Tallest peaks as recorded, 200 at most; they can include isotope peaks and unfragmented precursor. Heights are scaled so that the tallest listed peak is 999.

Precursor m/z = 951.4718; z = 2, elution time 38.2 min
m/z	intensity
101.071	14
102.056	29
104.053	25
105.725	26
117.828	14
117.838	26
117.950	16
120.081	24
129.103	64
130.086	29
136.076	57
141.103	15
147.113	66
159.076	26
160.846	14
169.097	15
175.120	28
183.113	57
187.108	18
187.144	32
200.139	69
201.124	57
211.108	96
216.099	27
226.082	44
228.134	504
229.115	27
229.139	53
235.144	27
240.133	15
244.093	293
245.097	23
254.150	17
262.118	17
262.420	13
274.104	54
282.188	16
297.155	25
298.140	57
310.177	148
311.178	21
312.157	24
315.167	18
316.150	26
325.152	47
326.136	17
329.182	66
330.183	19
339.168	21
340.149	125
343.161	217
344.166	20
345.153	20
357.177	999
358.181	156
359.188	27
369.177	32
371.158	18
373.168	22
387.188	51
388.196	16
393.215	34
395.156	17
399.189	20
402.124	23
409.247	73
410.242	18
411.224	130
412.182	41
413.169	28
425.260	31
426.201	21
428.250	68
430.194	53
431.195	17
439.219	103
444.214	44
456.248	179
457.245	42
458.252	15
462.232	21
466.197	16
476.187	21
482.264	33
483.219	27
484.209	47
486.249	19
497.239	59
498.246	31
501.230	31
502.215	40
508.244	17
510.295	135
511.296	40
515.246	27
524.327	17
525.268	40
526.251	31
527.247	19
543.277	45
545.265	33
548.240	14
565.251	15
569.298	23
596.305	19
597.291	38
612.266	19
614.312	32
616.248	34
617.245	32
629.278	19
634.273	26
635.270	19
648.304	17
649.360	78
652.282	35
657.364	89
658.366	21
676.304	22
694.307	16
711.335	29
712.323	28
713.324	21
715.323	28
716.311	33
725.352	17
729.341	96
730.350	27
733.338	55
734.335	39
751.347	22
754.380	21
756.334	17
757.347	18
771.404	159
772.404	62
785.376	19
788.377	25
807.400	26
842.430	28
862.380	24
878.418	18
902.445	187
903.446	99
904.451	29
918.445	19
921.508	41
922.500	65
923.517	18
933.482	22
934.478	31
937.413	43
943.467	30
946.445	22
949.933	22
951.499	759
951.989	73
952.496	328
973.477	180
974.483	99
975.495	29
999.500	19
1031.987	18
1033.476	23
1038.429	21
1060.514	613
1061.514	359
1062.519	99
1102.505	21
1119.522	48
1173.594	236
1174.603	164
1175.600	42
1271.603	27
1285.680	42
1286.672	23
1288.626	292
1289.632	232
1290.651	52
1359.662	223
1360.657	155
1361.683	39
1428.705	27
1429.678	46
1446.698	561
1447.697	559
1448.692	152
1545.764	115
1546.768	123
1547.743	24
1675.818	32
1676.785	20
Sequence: INEVSADISAMNFTVYK
Chance of being right: 0.99
Competing matches: n/a
Mods: none
Formula: C84H132N20O28S
Theoretical neutral mass: 1900.9241 Da
Precursor mass error: +2.6 ppm
Explained intensity: 70%
Bond coverage: 15 of 16
Source protein: Major royal jelly protein (Celly_0376, F0RI85)
Measured neutral mass: 1900.929 Da
Order not shown by the fragments: I1-N2
Assigned peaks:
102.056	immonium E
104.053	immonium M
120.081	immonium F
129.103	y1-H2O
130.086	y1-NH3
136.076	immonium Y
147.113	y1
159.076	internal SA
169.097	internal VS-H2O
183.113	internal IS-H2O
187.108	internal VS
200.139	a2
201.124	internal IS
211.108	b2-NH3
216.099	internal NE-CO
226.082	internal NE-H2O
228.134	b2
229.139	b2 iso1
244.093	internal NE
245.097	internal NE iso1
262.118	internal NF
274.104	internal SAD
298.140	internal EVS-H2O
310.177	y2
311.178	y2 iso1
316.150	internal EVS
325.152	internal NEV-H2O
329.182	a3
330.183	a3 iso1
339.168	b3-H2O
340.149	b3-NH3
343.161	internal NEV
344.166	internal NEV iso1
357.177	b3
358.181	b3 iso1
387.188	internal EVSA
409.247	y3
428.250	a4
430.194	internal NEVS
431.195	internal NEVS iso1
439.219	b4-NH3
456.248	b4
462.232	internal NFTV
510.295	y4
511.296	y4 iso1
525.268	b5-H2O
526.251	b5-NH3
543.277	b5
596.305	b6-H2O
597.291	b6-NH3
614.312	b6
657.364	y5
658.366	y5 iso1
711.335	b7-H2O
729.341	b7
730.350	b7 iso1
754.380	y6-NH3
771.404	y6
772.404	y6 iso1
842.430	b8
902.445	y7
903.446	y7 iso1
904.451	y7 iso2
973.477	y8
974.483	y8 iso1
1060.514	y9
1061.514	y9 iso1
1062.519	y9 iso2
1173.594	y10
1174.603	y10 iso1
1175.600	y10 iso2
1271.603	y11-NH3
1288.626	y11
1289.632	y11 iso1
1359.662	y12
1360.657	y12 iso1
1429.678	y13-NH3
1446.698	y13
1447.697	y13 iso1
1448.692	y13 iso2
1545.764	y14
1546.768	y14 iso1

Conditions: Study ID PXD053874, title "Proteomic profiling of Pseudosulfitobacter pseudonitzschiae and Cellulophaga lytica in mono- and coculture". Organisms in this study: Cellulophaga lytica and Pseudosulfitobacter pseudonitzschiae. Enzyme: trypsin. Fragmentation by HCD; spectra measured on Orbitrap Exploris 480.